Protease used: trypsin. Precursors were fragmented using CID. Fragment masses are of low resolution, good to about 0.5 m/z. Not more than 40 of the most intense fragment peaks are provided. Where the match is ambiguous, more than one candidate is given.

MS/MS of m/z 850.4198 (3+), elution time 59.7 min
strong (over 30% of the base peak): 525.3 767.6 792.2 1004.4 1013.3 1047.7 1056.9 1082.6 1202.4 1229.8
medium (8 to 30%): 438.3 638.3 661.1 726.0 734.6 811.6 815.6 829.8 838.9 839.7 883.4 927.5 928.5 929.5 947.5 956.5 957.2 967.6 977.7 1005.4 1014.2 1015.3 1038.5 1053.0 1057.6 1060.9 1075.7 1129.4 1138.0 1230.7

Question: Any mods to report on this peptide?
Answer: No, none.

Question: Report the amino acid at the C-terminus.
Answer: Lysine, K.

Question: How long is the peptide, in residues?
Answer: 24 residues.

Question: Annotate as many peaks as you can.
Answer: 438.3 y3 +YQK; 525.3 y4 +S; 638.3 y5 +L; 767.6 y6 +E; 967.6 y8 +LS; 1082.6 y9 +D; 1229.8 y10 +F; 811.6 y14++; 928.5 b10; 1075.7 b11 +F; 661.1 b14++ +GGM; 734.6 b15++ +F; 792.2 b16++ +D; 956.5 b19++ +LSE; 1013.3 b20++ +L; 1056.9 b21++ +S; 1138.0 b22++ +Y; 1202.4 b23++ +Q; 1057.6 b11-H2O; 1230.7 y10 M+1

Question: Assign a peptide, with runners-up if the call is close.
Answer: RLGVMGSLGGFGGMFDLSELSYQK [99%]

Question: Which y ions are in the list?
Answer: y3, y4, y5, y6, y8, y9, y10 and y14.